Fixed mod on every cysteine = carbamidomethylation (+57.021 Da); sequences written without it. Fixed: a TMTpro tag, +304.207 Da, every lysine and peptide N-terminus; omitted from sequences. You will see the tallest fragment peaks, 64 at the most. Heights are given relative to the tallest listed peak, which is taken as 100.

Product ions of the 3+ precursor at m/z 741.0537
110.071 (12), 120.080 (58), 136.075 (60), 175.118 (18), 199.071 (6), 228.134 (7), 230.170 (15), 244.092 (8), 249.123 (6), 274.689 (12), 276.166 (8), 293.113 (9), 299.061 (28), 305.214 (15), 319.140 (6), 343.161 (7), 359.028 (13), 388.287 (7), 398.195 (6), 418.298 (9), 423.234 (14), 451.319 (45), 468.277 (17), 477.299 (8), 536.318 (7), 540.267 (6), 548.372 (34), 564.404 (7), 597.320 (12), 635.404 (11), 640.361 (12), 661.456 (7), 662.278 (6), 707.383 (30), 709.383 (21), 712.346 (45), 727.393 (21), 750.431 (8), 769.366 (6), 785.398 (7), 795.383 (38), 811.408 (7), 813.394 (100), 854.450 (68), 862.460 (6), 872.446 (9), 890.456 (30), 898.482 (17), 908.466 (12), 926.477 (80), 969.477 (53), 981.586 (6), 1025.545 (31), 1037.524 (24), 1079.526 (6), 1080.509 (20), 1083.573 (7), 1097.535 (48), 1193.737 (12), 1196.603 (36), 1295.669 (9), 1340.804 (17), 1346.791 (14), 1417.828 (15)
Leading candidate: YEDTLVVQDFGNIFTR 0.99
Mods: only the fixed ones
Theoretical neutral mass: 2220.1387 Da
Mass error: +0.2 ppm
Cleavages seen: 14 of 15
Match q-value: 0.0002
Source protein: Lysosomal protective protein (Ctsa, P16675)
Position in protein: 286-301
Taxon: Mus musculus
Measured neutral mass: 2220.139 Da
Peak assignments: b4 (813.394), b5 (926.477), y7 (854.450), immonium Y (136.075), immonium F (120.080), y8 (969.477), y9 (1097.535), b3 (712.346), b4-18 (795.383), y10 (1196.603), b6 (1025.545), y6 (707.383), y9-17 (1080.509), y1 (175.118), b1 (468.277), a5 (898.482), tag ion (305.214), y3 (423.234), b5-18 (908.466), b2 (597.320), y11 (1295.669), internal QD (244.092), y2 (276.166), internal VQD (343.161), y4 (536.318), internal VQ (228.134), a4 (785.398), y9-18^2 (540.267), internal FGN (319.140), y9-18 (1079.526), internal FT (249.123)

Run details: The sample material stems from Mus musculus. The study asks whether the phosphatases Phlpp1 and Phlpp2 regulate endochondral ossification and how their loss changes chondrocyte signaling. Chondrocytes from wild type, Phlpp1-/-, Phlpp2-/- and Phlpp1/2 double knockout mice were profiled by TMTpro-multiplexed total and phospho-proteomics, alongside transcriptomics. The digest was prepared with trypsin. Measured on Orbitrap Fusion Lumos.